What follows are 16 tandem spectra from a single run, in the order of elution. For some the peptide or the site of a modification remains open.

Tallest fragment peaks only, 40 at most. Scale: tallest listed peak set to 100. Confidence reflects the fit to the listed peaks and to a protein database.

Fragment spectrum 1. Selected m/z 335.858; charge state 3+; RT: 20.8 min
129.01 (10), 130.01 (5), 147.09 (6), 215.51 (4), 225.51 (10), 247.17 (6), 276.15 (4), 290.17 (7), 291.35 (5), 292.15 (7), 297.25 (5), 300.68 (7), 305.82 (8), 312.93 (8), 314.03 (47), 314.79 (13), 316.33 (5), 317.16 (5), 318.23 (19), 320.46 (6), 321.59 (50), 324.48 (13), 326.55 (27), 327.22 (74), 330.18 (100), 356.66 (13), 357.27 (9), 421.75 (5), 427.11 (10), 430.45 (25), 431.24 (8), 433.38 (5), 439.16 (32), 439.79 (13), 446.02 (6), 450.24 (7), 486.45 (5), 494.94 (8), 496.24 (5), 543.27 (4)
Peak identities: {"y(1) +K": 147.09, "y(3) +RF": 450.24, "y(4)^2 +E": 290.17, "b(2) +[Carbamyl]-RN": 314.03, "b(3) +L": 427.11, "b(5)^2 +ER": 356.66, "b(6)^2 +F": 430.45, "y(1)-18": 129.01, "y(2)-18": 276.15, "y(3)^2 or y(5)-18^3": 225.51, "precursor-18^3": 330.18}
Match: [Carbamyl]-RNLERFK (80%)

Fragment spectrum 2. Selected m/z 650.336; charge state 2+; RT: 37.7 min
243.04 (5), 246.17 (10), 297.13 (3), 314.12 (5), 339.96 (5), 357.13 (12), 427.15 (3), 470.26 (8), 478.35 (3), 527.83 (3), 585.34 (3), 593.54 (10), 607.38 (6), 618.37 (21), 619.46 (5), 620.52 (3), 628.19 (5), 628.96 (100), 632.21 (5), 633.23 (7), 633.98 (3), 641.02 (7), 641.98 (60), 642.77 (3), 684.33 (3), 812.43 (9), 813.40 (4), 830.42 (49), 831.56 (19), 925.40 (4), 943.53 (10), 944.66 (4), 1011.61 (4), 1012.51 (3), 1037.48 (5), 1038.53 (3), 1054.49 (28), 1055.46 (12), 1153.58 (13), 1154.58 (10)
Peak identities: {"y(2) +VK": 246.17, "y(5) +RSE": 618.37, "y(7) +PD": 830.42, "y(8) +L": 943.53, "y(10)^2 +NQ": 593.54, "b(3) +[Carbamyl]-ANQ": 357.13, "b(4) +L": 470.26, "b(8)": 925.40, "b(9) +E": 1054.49, "b(10) +V": 1153.58, "y(7)-18": 812.43, "b(9)-17": 1037.48, "y(5) M+1": 619.46, "y(7) M+1": 831.56, "y(8) M+1": 944.66, "b(9)-17 M+1": 1038.53, "b(9) M+1": 1055.46, "b(10) M+1": 1154.58}
Match: [Carbamyl]-ANQLPDRSEVK (85%)
Matched intensity: 49%
Cleavages seen: 7 of 10
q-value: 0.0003

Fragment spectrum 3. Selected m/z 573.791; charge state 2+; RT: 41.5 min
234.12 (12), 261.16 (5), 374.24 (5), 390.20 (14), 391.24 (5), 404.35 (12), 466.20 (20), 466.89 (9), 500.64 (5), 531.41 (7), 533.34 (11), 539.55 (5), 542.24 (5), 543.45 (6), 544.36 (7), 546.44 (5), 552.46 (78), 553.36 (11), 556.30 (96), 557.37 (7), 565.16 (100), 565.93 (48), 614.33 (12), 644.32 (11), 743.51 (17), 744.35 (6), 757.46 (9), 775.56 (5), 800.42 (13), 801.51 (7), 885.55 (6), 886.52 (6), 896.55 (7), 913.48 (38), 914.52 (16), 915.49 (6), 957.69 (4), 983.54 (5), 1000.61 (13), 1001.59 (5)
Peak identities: {"y(2) +SK": 234.12, "y(4) +GI": 404.35, "y(5) +E": 533.34, "y(7) +LE": 775.56, "y(8)^2 +R": 466.20, "b(5)": 614.33, "b(6) +E": 743.51, "b(7) +G": 800.42, "b(8) +I": 913.48, "b(9) +S": 1000.61, "y(6)-18": 644.32, "y(7)-18": 757.46, "b(8)-17": 896.55, "b(9)-17": 983.54, "a(8)": 885.55, "precursor-18^2": 565.16, "b(6) M+1": 744.35, "b(7) M+1": 801.51, "b(9) M+1": 1001.59}
Match: [Carbamyl]-GDRLEEGISK (85%)
Matched intensity: 47%
Cleavages seen: 7 of 9
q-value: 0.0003

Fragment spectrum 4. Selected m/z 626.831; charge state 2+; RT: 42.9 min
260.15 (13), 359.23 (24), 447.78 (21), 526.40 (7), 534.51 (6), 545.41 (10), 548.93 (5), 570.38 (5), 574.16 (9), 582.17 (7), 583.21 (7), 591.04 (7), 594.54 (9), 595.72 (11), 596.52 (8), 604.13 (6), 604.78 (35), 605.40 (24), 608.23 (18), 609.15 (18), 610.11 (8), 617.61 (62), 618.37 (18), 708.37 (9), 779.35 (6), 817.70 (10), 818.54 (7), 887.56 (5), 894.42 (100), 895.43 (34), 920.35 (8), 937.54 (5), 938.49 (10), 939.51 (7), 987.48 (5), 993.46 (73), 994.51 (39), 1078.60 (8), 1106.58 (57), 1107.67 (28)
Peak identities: {"y(2) +IK": 260.15, "y(3) +V": 359.23, "y(8)": 938.49, "b(6)": 779.35, "b(7) +D": 894.42, "b(7)^2": 447.78, "b(8) +V": 993.46, "b(9) +I": 1106.58, "y(8)-18": 920.35, "a(9)": 1078.60, "y(5) or b(4)": 545.41, "y(6) or b(5)": 708.37, "precursor-18^2": 617.61, "b(7) M+1": 895.43, "y(8) M+1": 939.51, "b(8) M+1": 994.51, "b(9) M+1": 1107.67}
Match: [Carbamidomethyl]-TRETYADVIK (60%)

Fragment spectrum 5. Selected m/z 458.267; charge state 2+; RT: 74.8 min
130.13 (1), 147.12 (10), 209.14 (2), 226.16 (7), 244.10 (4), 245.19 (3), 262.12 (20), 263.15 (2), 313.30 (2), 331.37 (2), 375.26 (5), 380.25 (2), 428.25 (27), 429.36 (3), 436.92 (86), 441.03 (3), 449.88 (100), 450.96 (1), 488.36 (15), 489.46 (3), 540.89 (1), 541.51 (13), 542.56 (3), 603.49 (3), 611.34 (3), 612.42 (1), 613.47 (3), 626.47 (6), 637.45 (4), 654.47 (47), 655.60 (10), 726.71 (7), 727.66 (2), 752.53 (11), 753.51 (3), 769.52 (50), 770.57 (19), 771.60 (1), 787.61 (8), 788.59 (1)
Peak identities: {"y(1) +K": 147.12, "y(2) +D": 262.12, "y(3) +I": 375.26, "y(4) +I": 488.36, "y(5) +D": 603.49, "b(2) +[Carbamyl]-IR": 313.30, "b(3) +D": 428.25, "b(4) +I": 541.51, "b(5) +I": 654.47, "b(6) +D": 769.52, "y(2)-18": 244.10, "b(5)-17": 637.45, "b(6)-17": 752.53, "a(5)": 626.47, "b(3) M+1": 429.36, "y(4) M+1": 489.46, "b(4) M+1": 542.56, "b(5) M+1": 655.60, "b(6)-17 M+1": 753.51, "b(6) M+1": 770.57}
Match: [Carbamyl]-IRDIIDK (85%)
Matched intensity: 52%
Cleavages seen: 5 of 6
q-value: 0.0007

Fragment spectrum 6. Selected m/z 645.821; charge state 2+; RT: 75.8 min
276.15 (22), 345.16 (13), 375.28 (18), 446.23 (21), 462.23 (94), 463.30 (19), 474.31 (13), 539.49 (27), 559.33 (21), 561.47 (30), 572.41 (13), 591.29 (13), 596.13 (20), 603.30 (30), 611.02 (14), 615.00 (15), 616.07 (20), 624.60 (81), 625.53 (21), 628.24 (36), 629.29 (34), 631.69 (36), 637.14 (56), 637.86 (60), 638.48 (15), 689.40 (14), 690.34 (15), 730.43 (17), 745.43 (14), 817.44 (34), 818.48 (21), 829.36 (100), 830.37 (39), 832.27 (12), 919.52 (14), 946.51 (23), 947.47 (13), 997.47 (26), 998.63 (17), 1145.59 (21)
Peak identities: {"y(2) +EK": 276.15, "y(3) +V": 375.28, "y(4) +S": 462.23, "y(5) +V": 561.47, "y(6) +Q": 689.40, "y(7) +Q": 817.44, "y(8) +E": 946.51, "y(9)^2 +M": 539.49, "b(3) +[Carbamyl]-GLM": 345.16, "b(6) +EQQ": 730.43, "b(7) +V": 829.36, "b(9)-18": 997.47, "a(4)": 446.23, "precursor-18^2": 637.14, "y(4) M+1": 463.30, "y(7) M+1": 818.48, "b(7) M+1": 830.37, "y(8) M+1": 947.47, "b(9)-18 M+1": 998.63}
Match: [Carbamyl]-GLMEQQVSVEK (80%)

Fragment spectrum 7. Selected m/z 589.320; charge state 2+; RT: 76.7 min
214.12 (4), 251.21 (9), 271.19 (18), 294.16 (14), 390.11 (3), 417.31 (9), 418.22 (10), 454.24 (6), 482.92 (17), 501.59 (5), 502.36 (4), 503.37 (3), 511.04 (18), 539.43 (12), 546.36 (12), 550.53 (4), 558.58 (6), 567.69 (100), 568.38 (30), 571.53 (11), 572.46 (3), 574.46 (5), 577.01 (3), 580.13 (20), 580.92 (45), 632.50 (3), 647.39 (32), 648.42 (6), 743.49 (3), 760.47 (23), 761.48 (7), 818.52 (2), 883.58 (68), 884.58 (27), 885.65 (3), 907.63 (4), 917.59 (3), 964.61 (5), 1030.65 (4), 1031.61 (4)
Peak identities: {"y(3) +NRK": 417.31, "y(4) +E": 546.36, "y(5) +T": 647.39, "y(6) +I": 760.47, "y(7) +F": 907.63, "y(7)^2": 454.24, "y(8) +G": 964.61, "y(8)^2": 482.92, "y(9)^2 +L": 539.43, "b(2) +[Carbamyl]-GL": 214.12, "b(3) +G": 271.19, "b(4) +F": 418.22, "b(6) +IT": 632.50, "b(9) +ENR": 1031.61, "precursor-18^2": 580.13, "y(5) M+1": 648.42}
Match: [Carbamyl]-GLGFITENRK (90%)
Matched intensity: 33%
Cleavages seen: 8 of 9
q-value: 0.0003

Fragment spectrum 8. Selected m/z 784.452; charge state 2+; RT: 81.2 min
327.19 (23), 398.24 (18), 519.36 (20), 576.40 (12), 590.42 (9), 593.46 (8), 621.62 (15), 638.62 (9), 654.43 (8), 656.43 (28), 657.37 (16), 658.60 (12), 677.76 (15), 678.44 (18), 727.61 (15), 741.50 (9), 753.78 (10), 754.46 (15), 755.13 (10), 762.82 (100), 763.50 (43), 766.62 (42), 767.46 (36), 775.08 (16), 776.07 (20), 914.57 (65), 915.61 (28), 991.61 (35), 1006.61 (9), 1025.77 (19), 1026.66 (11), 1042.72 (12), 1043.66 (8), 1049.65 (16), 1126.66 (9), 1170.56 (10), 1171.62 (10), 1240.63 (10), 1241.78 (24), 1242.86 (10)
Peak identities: {"y(4)": 519.36, "y(5) +A": 590.42, "y(8) +PIN": 914.57, "y(9) +Q": 1042.72, "y(10) +Q": 1170.56, "y(11) +A": 1241.78, "y(11)^2": 621.62, "y(13)^2 +VI": 727.61, "b(3) +[Carbamyl]-AVI": 327.19, "b(4) +A": 398.24, "b(6) +QQ": 654.43, "b(10)": 1049.65, "y(8) M+1": 915.61, "y(9) M+1": 1043.66, "y(11) M+1": 1242.86}
Match: [Carbamyl]-AVIAQQPINAPFKK (85%)
Matched intensity: 35%
Cleavages seen: 7 of 13
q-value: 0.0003

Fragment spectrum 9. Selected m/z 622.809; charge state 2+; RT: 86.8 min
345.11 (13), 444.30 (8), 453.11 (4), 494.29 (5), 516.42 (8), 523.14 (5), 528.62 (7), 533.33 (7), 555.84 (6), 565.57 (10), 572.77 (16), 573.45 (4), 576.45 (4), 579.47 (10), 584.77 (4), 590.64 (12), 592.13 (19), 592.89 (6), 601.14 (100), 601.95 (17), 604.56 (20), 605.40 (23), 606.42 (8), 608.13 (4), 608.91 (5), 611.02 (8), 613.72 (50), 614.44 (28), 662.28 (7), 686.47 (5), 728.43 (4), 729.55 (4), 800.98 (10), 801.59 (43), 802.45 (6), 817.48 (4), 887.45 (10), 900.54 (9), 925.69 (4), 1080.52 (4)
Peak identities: {"y(6)": 686.47, "y(7) +D": 801.59, "y(8) +V": 900.54, "y(10)^2 +PF": 572.77, "b(3) +[Carbamyl]-GPF": 345.11, "b(4) +V": 444.30, "b(10)-18": 1080.52, "precursor-18^2": 613.72, "y(7) M+1": 802.45}
Match: [Carbamyl]-GPFVDGHLMTK (35%)

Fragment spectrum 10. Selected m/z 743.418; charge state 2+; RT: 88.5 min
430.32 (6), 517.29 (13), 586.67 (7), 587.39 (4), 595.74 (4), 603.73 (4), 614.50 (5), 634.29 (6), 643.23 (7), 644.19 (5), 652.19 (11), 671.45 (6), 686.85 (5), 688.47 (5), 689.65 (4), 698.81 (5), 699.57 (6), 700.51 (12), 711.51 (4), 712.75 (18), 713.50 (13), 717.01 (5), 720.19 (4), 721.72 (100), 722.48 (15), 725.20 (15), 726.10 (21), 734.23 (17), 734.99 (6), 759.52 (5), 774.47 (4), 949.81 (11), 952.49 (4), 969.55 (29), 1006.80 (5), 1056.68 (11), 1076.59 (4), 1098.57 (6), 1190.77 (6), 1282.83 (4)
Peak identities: {"y(6)": 688.47, "y(7) +A": 759.52, "y(10) +SPI": 1056.68, "y(13)^2 +SND": 686.85, "b(12)": 1282.83, "y(6)-17": 671.45, "b(9)-17": 952.49, "b(5) or y(5)": 517.29, "b(9) or y(9)": 969.55, "precursor-18^2": 734.23}
Match: ISNDSPIAK[Carbamyl]SLLGK (85%)
Matched intensity: 24%
Cleavages seen: 5 of 13
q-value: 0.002

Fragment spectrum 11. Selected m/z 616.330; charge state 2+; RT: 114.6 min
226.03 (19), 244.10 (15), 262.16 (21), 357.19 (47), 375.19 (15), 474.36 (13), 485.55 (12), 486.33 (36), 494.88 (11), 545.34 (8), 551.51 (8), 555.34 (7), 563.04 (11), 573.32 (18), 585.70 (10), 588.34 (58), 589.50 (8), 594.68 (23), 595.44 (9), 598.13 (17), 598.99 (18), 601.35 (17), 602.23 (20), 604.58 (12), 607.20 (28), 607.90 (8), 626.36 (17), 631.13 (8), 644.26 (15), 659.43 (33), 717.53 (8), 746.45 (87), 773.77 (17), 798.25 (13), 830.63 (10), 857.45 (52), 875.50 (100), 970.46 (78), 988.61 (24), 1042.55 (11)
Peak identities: {"y(2) +DK": 262.16, "y(3) +L": 375.19, "y(4) +V": 474.36, "y(5) +N": 588.34, "y(6) +A": 659.43, "y(7) +S": 746.45, "y(8) +E": 875.50, "y(9) +L": 988.61, "y(9)^2": 494.88, "y(10)^2 +L": 551.51, "b(2) +[Carbamyl]-SL": 244.10, "b(3) +L": 357.19, "b(4) +E": 486.33, "b(5) +S": 573.32, "b(6) +A": 644.26, "b(8) +NV": 857.45, "b(9) +L": 970.46, "b(5)-18": 555.34, "b(6)-18": 626.36, "a(5)": 545.34, "precursor-18^2": 607.20, "y(5) M+1": 589.50}
Match: [Carbamyl]-SLLESANVLDK (90%)
Matched intensity: 74%
Cleavages seen: 9 of 10
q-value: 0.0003

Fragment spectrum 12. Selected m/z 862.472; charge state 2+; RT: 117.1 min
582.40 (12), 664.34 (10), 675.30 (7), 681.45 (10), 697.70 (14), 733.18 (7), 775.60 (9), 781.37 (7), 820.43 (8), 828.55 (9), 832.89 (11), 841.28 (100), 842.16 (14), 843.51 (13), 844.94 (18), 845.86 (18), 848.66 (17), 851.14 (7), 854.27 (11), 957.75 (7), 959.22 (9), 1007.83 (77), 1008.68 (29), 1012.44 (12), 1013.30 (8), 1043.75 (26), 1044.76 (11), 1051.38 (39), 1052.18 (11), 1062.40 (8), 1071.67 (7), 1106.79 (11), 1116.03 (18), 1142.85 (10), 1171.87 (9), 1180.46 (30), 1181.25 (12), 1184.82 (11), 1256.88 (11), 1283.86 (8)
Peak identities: {"y(8)": 843.51, "y(10) +SL": 1043.75, "y(11) +V": 1142.85, "y(12) +N": 1256.88, "b(5)": 582.40, "b(6) +V": 681.45, "b(14)^2": 733.18, "b(6)-17": 664.34, "y(13)^2 or y(7)-18": 697.70, "y(10) M+1": 1044.76}
Match: [Carbamyl]-SAEHNVSLQTALAVIK (35%)

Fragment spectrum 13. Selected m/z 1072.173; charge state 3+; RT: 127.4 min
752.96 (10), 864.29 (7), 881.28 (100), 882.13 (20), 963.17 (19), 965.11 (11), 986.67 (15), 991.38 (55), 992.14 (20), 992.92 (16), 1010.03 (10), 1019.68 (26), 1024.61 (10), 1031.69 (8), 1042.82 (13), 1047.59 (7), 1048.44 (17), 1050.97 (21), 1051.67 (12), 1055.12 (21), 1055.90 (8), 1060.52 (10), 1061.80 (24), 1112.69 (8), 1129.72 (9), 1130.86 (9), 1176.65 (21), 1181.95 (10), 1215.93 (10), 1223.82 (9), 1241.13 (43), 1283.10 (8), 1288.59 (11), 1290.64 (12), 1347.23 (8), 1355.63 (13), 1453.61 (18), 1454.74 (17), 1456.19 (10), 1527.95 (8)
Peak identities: {"y(15)^2": 752.96, "y(17)^2 +PC[Carbamidomethyl]": 881.28, "y(18)^2 +Y": 963.17, "y(20)^2 +LG": 1048.44, "y(22)^2 +QE": 1176.65, "y(25)^2 +EVE": 1355.63, "b(8)": 991.38, "b(12)": 1453.61, "b(17)^2": 1042.82, "y(21)^2 or y(12)-18": 1112.69, "y(23)^2 or b(21)^2": 1241.13, "b(11) or y(24)^2": 1290.64, "b(12) M+1": 1454.74}
Match: ESC[Carbamidomethyl]EEVEQELGYPC[Carbamidomethyl]FVKPAN[Deamidated]LGSSVGISK (55%); ESC[Carbamidomethyl]EEVEQ[Deamidated]ELGYPC[Carbamidomethyl]FVKPANLGSSVGISK (15%); ESC[Carbamidomethyl]EEVEQELGYPC[Carbamidomethyl]FVKPANLGSSVGISK selected as M+1 (5%)

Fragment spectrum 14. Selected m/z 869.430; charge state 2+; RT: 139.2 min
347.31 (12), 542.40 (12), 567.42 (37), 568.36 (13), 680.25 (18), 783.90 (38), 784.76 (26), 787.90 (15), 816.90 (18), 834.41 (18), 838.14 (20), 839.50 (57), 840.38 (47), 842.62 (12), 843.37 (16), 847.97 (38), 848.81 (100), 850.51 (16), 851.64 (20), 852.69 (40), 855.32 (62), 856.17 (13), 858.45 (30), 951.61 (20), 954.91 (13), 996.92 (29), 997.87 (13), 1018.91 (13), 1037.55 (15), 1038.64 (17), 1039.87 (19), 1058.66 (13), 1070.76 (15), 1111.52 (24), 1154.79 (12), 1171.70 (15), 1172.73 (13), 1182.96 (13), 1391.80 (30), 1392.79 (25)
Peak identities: {"y(3) +SIK": 347.31, "y(5) +GY": 567.42, "y(6) +L": 680.25, "y(9) +DEI": 1037.55, "y(14)^2": 783.90, "b(9)": 1058.66, "b(10) +L": 1171.70, "b(12) +GY": 1391.80, "y(5) M+1": 568.36, "b(10) M+1": 1172.73, "b(12) M+1": 1392.79}
Match: [Carbamyl]-ELTDQADEILGYSIK (35%)

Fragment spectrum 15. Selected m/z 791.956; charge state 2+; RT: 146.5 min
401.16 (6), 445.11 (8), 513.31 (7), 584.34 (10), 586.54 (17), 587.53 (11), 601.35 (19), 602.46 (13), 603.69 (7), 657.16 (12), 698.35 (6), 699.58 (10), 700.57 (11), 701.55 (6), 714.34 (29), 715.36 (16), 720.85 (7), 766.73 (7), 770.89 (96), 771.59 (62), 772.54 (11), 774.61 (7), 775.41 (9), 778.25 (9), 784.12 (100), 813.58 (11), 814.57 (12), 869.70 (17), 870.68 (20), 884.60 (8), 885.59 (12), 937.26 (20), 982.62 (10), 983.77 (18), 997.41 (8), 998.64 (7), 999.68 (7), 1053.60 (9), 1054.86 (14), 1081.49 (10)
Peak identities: {"y(5)": 586.54, "y(6) +I": 699.58, "y(7) +A": 770.89, "y(8) +V": 869.70, "y(9) +L": 982.62, "y(10) +A": 1053.60, "b(3) +[Carbamyl]-LDE": 401.16, "b(5) +EA": 601.35, "b(6) +L": 714.34, "b(7) +V": 813.58, "b(8) +A": 884.60, "b(4)-17": 513.31, "b(6) M+1": 715.36}
Match: [Carbamyl]-LDEEALVAILTKPK (85%)
Matched intensity: 38%
Cleavages seen: 7 of 13
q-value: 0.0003

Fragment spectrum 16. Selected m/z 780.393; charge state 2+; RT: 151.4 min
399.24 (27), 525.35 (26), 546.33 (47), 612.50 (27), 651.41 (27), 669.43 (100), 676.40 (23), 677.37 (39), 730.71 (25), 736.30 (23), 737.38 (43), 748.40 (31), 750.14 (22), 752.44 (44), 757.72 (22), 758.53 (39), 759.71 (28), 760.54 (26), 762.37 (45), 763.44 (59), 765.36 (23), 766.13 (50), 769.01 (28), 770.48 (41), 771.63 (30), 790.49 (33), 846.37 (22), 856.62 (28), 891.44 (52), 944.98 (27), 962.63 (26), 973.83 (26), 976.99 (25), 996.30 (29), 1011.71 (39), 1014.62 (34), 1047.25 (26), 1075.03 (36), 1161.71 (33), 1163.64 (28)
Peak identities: {"y(5)": 525.35, "y(6) +S": 612.50, "y(7) +G": 669.43, "y(8) +T": 770.48, "y(10) +MI": 1014.62, "y(11) +F": 1161.71, "b(3) +[Carbamyl]-EII": 399.24, "b(4) +F": 546.33, "b(5) +M": 677.37, "b(6) +I": 790.49, "b(7) +T": 891.44, "b(11)": 1163.64, "y(7)-18": 651.41}
Match: [Carbamyl]-EIIFMITGSGAYSK (90%)
Matched intensity: 38%
Cleavages seen: 8 of 13
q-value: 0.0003

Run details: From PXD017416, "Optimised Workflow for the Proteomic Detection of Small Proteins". The analysed material came from Bacillus subtilis subsp. subtilis str. 168. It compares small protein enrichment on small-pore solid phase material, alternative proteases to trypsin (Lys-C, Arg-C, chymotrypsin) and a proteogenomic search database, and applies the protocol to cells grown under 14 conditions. Sample details: strain: 168 trp+; material: cells; extract: Lys-C digest; method: LTQ Orbitrap Elite, CID. The proteins were cleaved with trypsin. Frag. method: CID. Fragments were measured at unit resolution, so match them within 0.5 m/z.